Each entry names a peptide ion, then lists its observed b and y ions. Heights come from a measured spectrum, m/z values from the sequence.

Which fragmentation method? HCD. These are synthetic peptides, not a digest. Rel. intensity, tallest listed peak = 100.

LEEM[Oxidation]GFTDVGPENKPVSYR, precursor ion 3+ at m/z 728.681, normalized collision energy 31
175.119; 30 y1,
243.134; 61 b2,
338.182; 9 y2,
372.177; 17 b3,
375.219; 5 y6^2+,
425.214; 17 y3,
519.212; 6 b4,
545.288; 26 y9^2+,
573.799; 50 y10^2+,
621.336; 100 y5,
623.333; 45 y11^2+,
680.846; 25 y12^2+,
731.370; 39 y13^2+,
749.430; 6 y6,
804.904; 7 y14^2+,
833.415; 44 y15^2+,
863.473; 15 y7,
906.933; 12 y16^2+,
971.454; 17 y17^2+,
1089.569; 22 y9,
1146.590; 42 y10,
1245.659; 7 y11,
1360.686; 6 y12

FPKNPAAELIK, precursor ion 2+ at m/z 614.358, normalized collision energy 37
147.113; 53 y1,
245.128; 19 b2,
260.197; 24 y2,
328.182; 2 b6^2+,
363.700; 2 b7^2+,
371.229; 4 y7^2+,
373.223; 15 b3,
373.281; 17 y3,
428.222; 6 b8^2+,
484.764; 2 b9^2+,
487.266; 20 b4,
492.298; 9 y9^2+,
502.324; 10 y4,
540.824; 18 y10^2+,
573.361; 12 y5,
584.319; 2 b5,
644.398; 7 y6,
655.356; 4 b6,
726.393; 8 b7,
741.451; 100 y7,
855.493; 56 y8,
968.520; 17 b9,
983.588; 21 y9,
1080.641; 4 y10,
1081.604; 4 b10

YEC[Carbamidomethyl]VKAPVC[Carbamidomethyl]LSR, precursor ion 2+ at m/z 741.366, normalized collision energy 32
175.119; 30 y1,
293.113; 38 b2,
453.144; 47 b3,
465.763; 4 y8^2+,
552.212; 7 b4,
595.313; 33 y10^2+,
731.387; 100 y6,
751.344; 12 b6,
802.424; 82 y7,
930.519; 79 y8,
1029.587; 19 y9,
1189.618; 16 y10

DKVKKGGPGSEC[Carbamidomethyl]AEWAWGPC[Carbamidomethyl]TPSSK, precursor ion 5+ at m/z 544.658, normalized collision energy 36
147.113; 77 y1,
209.618; 22 y4^2+,
234.145; 22 y2,
244.129; 24 b2,
260.142; 2 y5^2+,
321.177; 23 y3,
340.158; 2 y6^2+,
343.198; 19 b3,
357.219; 16 b7^2+,
361.865; 3 b11^3+,
388.684; 34 y7^2+,
415.208; 9 b12^3+,
417.195; 9 y8^2+,
418.230; 100 y4,
471.293; 3 b4,
477.772; 9 b10^2+,
510.234; 12 y9^2+,
519.277; 40 y5,
542.293; 28 b11^2+,
622.309; 29 b12^2+,
657.827; 37 b13^2+,
679.308; 11 y6,
722.348; 46 b14^2+,
776.361; 22 y7,
815.388; 16 b15^2+,
833.382; 39 y8,
850.907; 12 b16^2+,
972.457; 5 b18^2+,
1019.461; 10 y9,
1090.499; 4 y10

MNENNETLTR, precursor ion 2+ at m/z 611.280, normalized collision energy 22
175.119; 27 y1,
246.091; 9 b2,
276.167; 52 y2,
389.251; 33 y3,
488.738; 36 y8^2+,
490.298; 90 y4,
545.760; 10 y9^2+,
619.341; 44 y5,
733.384; 56 y6,
847.427; 80 y7,
976.469; 100 y8,
1090.512; 8 y9

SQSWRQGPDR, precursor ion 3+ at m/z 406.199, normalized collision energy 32
175.119; 38 y1,
194.103; 1 y3^2+,
216.098; 13 b2,
222.614; 1 y4^2+,
290.146; 2 y2,
303.130; 1 b3,
364.694; 8 y6^2+,
387.199; 6 y3,
444.220; 13 y4,
457.733; 15 y7^2+,
501.249; 100 y8^2+,
565.279; 7 y9^2+,
572.279; 8 y5

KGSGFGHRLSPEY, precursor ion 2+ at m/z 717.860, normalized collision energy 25
182.081; 3 y1,
186.124; 7 b2,
273.156; 5 b3,
408.177; 63 y3,
470.759; 4 b9^2+,
477.246; 10 b5,
495.209; 9 y4,
514.275; 13 b10^2+,
534.267; 6 b6,
562.802; 6 b11^2+,
581.786; 4 y10^2+,
625.302; 23 y11^2+,
627.323; 100 b12^2+,
653.812; 71 y12^2+,
671.326; 8 b7,
764.394; 11 y6,
827.427; 6 b8,
901.453; 11 y7,
940.511; 11 b9,
958.474; 24 y8,
1027.543; 31 b10,
1105.542; 6 y9,
1162.564; 8 y10,
1249.596; 7 y11,
1306.617; 20 y12

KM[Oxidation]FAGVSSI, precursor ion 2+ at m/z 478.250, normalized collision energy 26
132.102; 67 y1,
219.134; 93 y2,
276.136; 7 b5^2+,
276.138; 7 b2,
306.166; 27 y3,
325.670; 8 b6^2+,
369.186; 7 b7^2+,
412.702; 2 b8^2+,
423.206; 4 b3,
494.243; 11 b4,
533.293; 2 y6,
551.265; 32 b5,
650.333; 100 b6,
680.361; 2 y7,
737.365; 68 b7,
824.397; 64 b8

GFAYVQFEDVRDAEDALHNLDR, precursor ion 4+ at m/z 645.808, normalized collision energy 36
175.119; 58 y1,
205.097; 100 b2,
276.134; 57 b3,
290.146; 5 y2,
327.670; 41 y5^2+,
384.212; 8 y6^2+,
403.230; 9 y3,
419.730; 12 y7^2+,
508.590; 17 y13^3+,
517.273; 50 y4,
638.970; 7 y16^3+,
654.332; 59 y5,
762.382; 78 y13^2+,
767.416; 10 y6,
819.895; 10 y14^2+,
838.453; 31 y7,
884.416; 34 y15^2+,
953.480; 10 y8,
957.951; 83 y16^2+,
1021.980; 40 y17^2+,
1071.514; 19 y18^2+,
1153.560; 7 y10

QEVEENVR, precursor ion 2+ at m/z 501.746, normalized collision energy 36
175.119; 36 y1,
258.108; 11 b2,
259.140; 1 y4^2+,
274.187; 9 y2,
357.177; 3 b3,
388.230; 30 y3,
517.273; 62 y4,
646.315; 100 y5,
745.384; 83 y6,
828.373; 1 b7,
874.427; 12 y7